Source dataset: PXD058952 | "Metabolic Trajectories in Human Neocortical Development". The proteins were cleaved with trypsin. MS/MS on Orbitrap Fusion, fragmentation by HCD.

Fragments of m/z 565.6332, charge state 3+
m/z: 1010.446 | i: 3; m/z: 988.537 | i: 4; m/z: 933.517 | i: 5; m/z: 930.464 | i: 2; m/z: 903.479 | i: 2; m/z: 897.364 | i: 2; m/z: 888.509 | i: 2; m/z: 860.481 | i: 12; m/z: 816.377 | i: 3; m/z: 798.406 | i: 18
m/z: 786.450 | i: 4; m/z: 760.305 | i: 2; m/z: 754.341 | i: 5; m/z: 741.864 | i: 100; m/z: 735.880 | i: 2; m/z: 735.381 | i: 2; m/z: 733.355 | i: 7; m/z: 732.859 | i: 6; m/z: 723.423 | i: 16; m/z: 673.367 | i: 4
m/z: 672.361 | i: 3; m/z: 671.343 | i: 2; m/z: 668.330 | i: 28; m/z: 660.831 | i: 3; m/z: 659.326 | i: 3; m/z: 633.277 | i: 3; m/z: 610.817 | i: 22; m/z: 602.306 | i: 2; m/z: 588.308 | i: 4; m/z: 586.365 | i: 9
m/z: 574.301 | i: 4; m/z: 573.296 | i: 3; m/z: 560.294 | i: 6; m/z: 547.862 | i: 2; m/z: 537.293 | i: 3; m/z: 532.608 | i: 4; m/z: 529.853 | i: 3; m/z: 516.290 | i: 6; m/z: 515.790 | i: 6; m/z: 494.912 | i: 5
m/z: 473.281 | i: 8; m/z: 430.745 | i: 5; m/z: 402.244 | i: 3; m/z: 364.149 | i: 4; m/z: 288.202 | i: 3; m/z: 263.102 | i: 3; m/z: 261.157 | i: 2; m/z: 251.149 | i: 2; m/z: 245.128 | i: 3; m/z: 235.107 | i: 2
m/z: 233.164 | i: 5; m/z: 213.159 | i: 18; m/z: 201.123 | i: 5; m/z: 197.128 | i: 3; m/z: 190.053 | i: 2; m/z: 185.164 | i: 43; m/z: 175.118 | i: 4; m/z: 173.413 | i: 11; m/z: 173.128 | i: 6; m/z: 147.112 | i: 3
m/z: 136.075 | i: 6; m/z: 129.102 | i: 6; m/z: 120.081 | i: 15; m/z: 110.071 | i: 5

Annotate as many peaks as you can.
741.864 (y12^2); 185.164 (a2); 668.330 (y11^2); 610.817 (y10^2); 213.159 (b2); 798.406 (y13^2); 723.423 (y6); 120.081 (imm. F); 860.481 (y7); 586.365 (y5); 473.281 (y4); 733.355 (y12-NH3^2); 560.294 (y9^2); 732.859 (y12-H2O^2); 233.164 (internal-LF-CO); 494.912 (y12^3); 430.745 (y7^2); 110.071 (imm. H); 175.118 (y1); 532.608 (y13^3); 364.149 (internal-FDT); 988.537 (y8); 659.326 (y11-H2O^2); 263.102 (internal-FD); 402.244 (y3); 251.149 (internal-HL); 602.306 (y10-NH3^2); 261.157 (internal-LF); 235.107 (internal-FD-CO)

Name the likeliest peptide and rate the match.
VLFDTMQHHLALNR
ID confidence: 99%